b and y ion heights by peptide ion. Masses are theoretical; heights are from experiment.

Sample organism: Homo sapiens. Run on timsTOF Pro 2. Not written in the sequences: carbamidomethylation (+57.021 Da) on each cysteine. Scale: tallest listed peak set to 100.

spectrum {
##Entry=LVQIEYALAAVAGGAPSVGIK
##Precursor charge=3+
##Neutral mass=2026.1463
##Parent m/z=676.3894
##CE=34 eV
213.160:4 (b2); 300.689:12 (y6++); 317.218:11 (y3); 341.218:14 (b3); 393.229:6 (y9++); 416.287:6 (y4)
428.748:11 (y10++); 454.302:11 (b4); 478.282:7 (y11++); 503.319:6 (y5); 513.801:6 (y12++); 583.345:6 (b5)
600.372:42 (y6); 671.409:15 (y7); 728.430:27 (y8); 746.408:12 (b6); 785.452:100 (y9); 817.445:33 (b7)
856.489:68 (y10); 908.004:3 (y19++); 930.529:17 (b8); 955.557:16 (y11); 957.538:2 (y20++); 1001.567:21 (b9)
1026.594:9 (y12); 1072.604:16 (b10); 1097.631:4 (y13); 1171.672:5 (b11); 1210.715:2 (y14); 1242.709:4 (b12)
1281.753:1 (y15); 1444.816:3 (y16)
}

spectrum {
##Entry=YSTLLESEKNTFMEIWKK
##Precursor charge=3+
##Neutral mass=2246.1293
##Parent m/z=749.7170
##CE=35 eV
352.150:79 (b3); 461.287:53 (y3); 491.265:54 (y7++); 578.318:56 (b5); 583.290:43 (b10++); 633.814:90 (b11++)
703.414:12 (y5); 770.895:38 (y12++); 834.454:5 (y6); 835.416:52 (y13++); 891.958:70 (y14++); 948.500:43 (y15++)
981.523:5 (y7); 999.024:100 (y16++); 1042.540:56 (y17++); 1051.531:52 (b9); 1540.783:21 (y12)
}

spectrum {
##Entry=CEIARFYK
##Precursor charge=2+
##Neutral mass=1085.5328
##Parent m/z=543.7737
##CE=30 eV
290.081:23 (b2); 310.176:44 (y2); 403.165:49 (b3); 457.245:29 (y3); 613.346:16 (y4); 630.303:12 (b5)
684.383:100 (y5); 777.371:19 (b6); 797.467:83 (y6); 926.509:40 (y7); 940.435:35 (b7)
}

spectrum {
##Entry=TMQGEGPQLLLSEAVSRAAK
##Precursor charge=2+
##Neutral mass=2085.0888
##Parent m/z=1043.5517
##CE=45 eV
702.426:82 (y7); 831.468:46 (y8); 942.435:30 (b9); 1031.584:100 (y10); 1144.668:66 (y11)
}